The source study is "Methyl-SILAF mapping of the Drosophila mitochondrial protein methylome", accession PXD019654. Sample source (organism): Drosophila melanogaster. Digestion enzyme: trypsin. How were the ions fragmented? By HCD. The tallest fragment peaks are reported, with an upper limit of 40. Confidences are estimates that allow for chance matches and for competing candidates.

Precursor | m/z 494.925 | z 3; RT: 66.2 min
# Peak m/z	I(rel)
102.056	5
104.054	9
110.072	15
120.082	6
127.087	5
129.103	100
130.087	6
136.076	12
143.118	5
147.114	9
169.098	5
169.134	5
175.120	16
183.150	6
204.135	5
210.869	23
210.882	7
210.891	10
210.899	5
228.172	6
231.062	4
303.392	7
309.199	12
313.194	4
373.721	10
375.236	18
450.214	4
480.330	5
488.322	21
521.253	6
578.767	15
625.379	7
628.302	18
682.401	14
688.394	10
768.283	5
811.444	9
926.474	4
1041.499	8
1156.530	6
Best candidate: VKVDDDEGHITVR
Conf.: 0.99
Chemical formula: C62H103N19O23
Theoretical neutral mass: 1481.7474 Da
Cleavages seen: 10 of 12
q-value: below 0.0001
Protein match: Sulfite oxidase, mitochondrial (shop, Q9VWP4)
Residues: 460-472
Species: Drosophila melanogaster
Stretches of unproven order: V1-K2, T11-V12
Peaks accounted for:
m/z 102.056: imm E
m/z 110.072: imm H
m/z 175.120: y1
m/z 228.172: b2
m/z 313.194: y5(2+)
m/z 375.236: y3
m/z 488.322: y4
m/z 521.253: y9(2+)
m/z 578.767: y10(2+)
m/z 625.379: y5
m/z 628.302: y11(2+)
m/z 682.401: y6
m/z 811.444: y7
m/z 926.474: y8
m/z 1041.499: y9
m/z 1156.530: y10